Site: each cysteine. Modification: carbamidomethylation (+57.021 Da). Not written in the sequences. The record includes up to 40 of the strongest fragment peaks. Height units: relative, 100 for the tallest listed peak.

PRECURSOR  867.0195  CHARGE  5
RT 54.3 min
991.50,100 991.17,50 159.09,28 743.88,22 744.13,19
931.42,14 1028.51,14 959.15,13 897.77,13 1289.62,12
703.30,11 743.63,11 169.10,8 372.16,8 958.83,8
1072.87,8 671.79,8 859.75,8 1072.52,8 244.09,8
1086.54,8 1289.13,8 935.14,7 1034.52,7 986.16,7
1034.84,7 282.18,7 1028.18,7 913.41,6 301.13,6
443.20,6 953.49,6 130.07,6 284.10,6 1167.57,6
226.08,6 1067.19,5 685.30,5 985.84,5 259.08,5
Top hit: QM[Oxidation]IAQDLDWNEPALIDQYHEGLSDHIQEELSHLEVAK
Certainty: 60%
Could also be: n/a
Assigned peaks:
ion	m/z
imm. W	159.09
b2-17	259.08
internal PAL	282.18
b3-17	372.16
b4-17	443.20
b6-18	685.30
b6	703.30
y22(3+)	859.75
b8-18	913.41
b8	931.42
y24(3+)	935.14
y26(3+)	991.17
y26(3+) 13C	991.50
y20(2+)	1167.57
y22(2+)	1289.13

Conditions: Origin (species): Homo sapiens. Precursor fragmentation: HCD.